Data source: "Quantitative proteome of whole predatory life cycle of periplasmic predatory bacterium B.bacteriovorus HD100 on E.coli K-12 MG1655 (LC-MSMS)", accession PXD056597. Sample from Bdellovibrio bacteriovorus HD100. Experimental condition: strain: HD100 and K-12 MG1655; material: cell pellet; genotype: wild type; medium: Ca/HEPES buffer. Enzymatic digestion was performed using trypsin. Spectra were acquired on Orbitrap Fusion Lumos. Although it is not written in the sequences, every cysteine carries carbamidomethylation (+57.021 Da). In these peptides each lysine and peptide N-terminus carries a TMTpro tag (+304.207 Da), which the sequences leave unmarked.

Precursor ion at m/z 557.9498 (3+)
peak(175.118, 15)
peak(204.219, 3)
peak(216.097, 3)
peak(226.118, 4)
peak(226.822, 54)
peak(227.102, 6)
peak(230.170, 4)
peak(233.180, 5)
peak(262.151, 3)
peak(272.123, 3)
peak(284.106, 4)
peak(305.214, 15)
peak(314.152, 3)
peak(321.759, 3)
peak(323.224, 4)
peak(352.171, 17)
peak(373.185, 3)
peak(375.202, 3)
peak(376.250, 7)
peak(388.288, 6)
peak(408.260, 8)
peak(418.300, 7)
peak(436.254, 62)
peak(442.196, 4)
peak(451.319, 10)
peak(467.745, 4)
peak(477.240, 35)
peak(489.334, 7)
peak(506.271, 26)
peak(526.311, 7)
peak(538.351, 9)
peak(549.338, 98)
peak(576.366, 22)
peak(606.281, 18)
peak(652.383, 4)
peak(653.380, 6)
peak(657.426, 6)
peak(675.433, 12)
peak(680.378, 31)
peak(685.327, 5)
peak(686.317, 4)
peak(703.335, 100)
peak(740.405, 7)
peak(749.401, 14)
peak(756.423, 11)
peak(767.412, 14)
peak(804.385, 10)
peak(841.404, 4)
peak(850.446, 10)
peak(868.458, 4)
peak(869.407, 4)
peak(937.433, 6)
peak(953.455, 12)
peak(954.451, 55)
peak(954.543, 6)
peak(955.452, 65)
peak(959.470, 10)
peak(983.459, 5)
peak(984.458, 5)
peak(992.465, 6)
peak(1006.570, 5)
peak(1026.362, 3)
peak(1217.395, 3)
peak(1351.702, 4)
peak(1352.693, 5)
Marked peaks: y1 at 175.12, internal SQ at 216.10, internal PE at 227.10, y2 at 262.15, whole tag at 305.21, y6²⁺ at 352.17, y3-NH3 at 373.19, a1 at 408.26, b1 at 436.25, y4 at 477.24, b2 at 549.34, y5 at 606.28, a3 at 652.38, b3 at 680.38, y6-H2O at 685.33, y6 at 703.34, b4-H2O at 749.40, b4 at 767.41, y7 at 804.39, b5-H2O at 850.45, b5 at 868.46, y9 at 992.47
Likeliest peptide: MIMSTTPESQSR
Chance of being right: 0.99
Close rivals: none
Chemical formula: C62[13C]7H119N17[15N]2O24S2; Calculated monoisotopic mass: 1670.8292 Da; Share of listed intensity explained: 53%; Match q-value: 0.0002; Protein: UvrABC system protein A (uvrA, Q6MRC9)